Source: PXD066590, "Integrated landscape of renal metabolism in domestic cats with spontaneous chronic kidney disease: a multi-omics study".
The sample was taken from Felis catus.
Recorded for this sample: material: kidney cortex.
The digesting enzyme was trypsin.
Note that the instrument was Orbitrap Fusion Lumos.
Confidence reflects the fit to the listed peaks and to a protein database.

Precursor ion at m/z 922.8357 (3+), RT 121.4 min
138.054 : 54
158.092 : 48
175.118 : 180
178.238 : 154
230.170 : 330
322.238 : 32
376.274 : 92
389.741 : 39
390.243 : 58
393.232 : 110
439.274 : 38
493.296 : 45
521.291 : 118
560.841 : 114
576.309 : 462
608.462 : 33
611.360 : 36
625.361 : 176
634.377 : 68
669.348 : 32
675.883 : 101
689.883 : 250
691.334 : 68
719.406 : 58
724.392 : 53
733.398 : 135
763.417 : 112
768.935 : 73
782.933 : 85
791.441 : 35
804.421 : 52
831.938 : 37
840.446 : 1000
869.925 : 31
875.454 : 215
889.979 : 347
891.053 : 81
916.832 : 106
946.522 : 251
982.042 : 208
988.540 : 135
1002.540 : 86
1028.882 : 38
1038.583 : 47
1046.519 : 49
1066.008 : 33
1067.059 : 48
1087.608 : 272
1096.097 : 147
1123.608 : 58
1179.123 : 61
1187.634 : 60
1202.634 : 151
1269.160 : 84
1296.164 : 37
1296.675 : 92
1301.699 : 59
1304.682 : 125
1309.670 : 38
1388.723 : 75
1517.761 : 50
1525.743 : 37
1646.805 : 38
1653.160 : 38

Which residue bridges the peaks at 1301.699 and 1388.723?
For a gap of 87.024, the match is serine (S), with residue mass 87.032.

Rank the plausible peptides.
{"(+229.16)-YQLEK(+229.16)EESVDVLAIDNTSVR": "99%"}

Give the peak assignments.
158.09: y1-NH3; 175.12: y1; 230.17: cleaved tag; 393.23: b1; 493.30: a2; 521.29: b2; 560.84: b5^2; 576.31: y5; 625.36: b6^2; 634.38: b3; 689.88: b7^2; 691.33: y6; 724.39: b8-H2O^2; 733.40: b8^2; 763.42: b4; 782.93: b9^2; 804.42: y7; 831.94: b10-NH3^2; 840.45: b10^2; 875.45: y8; 889.98: b11^2; 916.83: prec-H2O^3; 946.52: b12^2; 982.04: b13^2; 988.54: y9; 1002.54: y16^2; 1038.58: b14^2; 1067.06: y17^2; 1087.61: y10; 1096.10: b15^2; 1123.61: y18^2; 1179.12: y19-NH3^2; 1187.63: y19^2; 1202.63: y11; 1301.70: y12; 1388.72: y13; 1646.81: y15

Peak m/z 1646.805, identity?
The peak at m/z 1646.805 comes from y15, that is, the last 15 residues (EESVDVLAIDNTSVR), charge 1+.

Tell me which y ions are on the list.
y1, y5, y6, y7, y8, y9, y10, y11, y12, y13, y15, y16, y17, y18 and y19.

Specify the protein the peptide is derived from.
Methylmalonyl-CoA mutase, mitochondrial (MMUT, A0ABI7YG47), residues 492 to 511.

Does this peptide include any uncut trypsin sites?
1, after K5.